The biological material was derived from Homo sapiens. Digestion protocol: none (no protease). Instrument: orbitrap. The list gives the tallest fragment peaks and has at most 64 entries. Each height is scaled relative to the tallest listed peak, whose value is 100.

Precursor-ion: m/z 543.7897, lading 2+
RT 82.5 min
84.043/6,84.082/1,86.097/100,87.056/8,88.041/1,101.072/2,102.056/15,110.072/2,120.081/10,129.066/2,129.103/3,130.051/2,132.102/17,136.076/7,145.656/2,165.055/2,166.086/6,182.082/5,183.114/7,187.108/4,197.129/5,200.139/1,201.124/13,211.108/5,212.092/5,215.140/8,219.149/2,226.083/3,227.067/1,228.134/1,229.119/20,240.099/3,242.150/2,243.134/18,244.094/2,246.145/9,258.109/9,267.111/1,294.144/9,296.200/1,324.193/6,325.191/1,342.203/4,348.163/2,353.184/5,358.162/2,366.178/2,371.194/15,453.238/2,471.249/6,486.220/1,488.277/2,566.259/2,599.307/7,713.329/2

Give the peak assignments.
132.102: y1 +L
246.145: y2 +N
488.277: y4 +IE
229.119: b2 +EV
342.203: b3 +I
471.249: b4 +E
599.307: b5 +Q
228.134: y2-H2O
358.162: y3-NH3
211.108: b2-H2O
324.193: b3-H2O
453.238: b4-H2O
102.056: a1
201.124: a2
215.140: internal IE-CO
226.083: internal EN-H2O
240.099: internal EQ-H2O
242.150: internal QI
243.134: internal IE
244.094: internal EN
258.109: internal EQ
353.184: internal IEQ-H2O
371.194: internal IEQ
84.043: E-H2O immonium
86.097: L/I immonium
87.056: N immonium
101.072: Q immonium

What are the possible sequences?
#1 EVIEQIENL [almost certain, 99%]

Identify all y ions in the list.
y1, y2 and y4.